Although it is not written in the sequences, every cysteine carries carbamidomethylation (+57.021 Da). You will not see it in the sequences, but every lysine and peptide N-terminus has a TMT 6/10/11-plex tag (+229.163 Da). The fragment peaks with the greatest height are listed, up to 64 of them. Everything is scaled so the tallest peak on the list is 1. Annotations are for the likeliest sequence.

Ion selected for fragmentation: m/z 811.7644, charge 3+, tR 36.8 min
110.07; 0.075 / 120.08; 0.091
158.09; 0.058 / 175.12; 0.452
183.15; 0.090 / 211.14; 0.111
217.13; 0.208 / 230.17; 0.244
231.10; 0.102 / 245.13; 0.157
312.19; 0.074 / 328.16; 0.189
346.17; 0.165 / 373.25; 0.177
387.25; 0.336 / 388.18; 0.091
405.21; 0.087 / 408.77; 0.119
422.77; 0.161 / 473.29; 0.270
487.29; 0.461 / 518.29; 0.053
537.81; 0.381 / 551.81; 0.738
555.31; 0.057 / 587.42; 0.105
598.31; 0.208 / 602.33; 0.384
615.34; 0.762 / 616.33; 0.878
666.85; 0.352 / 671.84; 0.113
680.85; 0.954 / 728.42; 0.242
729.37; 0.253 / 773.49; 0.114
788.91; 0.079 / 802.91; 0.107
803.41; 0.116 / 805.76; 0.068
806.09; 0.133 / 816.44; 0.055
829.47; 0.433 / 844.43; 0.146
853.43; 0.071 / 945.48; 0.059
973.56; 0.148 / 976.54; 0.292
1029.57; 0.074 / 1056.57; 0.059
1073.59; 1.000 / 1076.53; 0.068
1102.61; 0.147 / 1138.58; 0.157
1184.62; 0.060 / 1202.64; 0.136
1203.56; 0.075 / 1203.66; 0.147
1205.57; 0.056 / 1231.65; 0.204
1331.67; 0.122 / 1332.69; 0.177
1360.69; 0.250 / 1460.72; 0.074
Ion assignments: 120.08 [imm F], 158.09 [y1-17], 175.12 [y1], 183.15 [int LP-28], 211.14 [int LP], 217.13 [int PF-28], 230.17 [cleaved tag], 231.10 [int TE], 245.13 [int PF], 312.19 [int TLP], 328.16 [int PFT-18], 346.17 [int PFT], 387.25 [b3(2+)], 388.18 [y3-17], 405.21 [y3], 422.77 [b4(2+)], 487.29 [b5(2+)], 518.29 [y4], 551.81 [b6(2+)], 587.42 [b1], 598.31 [y5-17], 615.34 [y5], 616.33 [b7(2+)], 671.84 [b8-18(2+)], 680.85 [b8(2+)], 728.42 [y6], 729.37 [b9(2+)], 773.49 [b3], 802.91 [b10(2+)], 803.41 [b10(2+) 13C], 805.76 [prec-18(3+)], 806.09 [prec-17(3+)], 829.47 [y7], 844.43 [b11-18(2+)], 853.43 [b11(2+)], 973.56 [b5], 976.54 [y8], 1056.57 [y9-17], 1073.59 [y9], 1102.61 [b6], 1184.62 [y10-18], 1202.64 [y10], 1203.66 [a7], 1231.65 [b7], 1331.67 [y11], 1332.69 [a8], 1360.69 [b8], 1460.72 [y12]
Interpretation: KGEAEEEEPFTLPLTER, probability 99%
Mods: only the fixed ones
Formula: C102[13C]8H175N23[15N]2O36
Calculated mass: 2432.2841 Da
Neutral mass: 2432.271 Da

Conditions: The protease here was trypsin. Fragmentation method: HCD.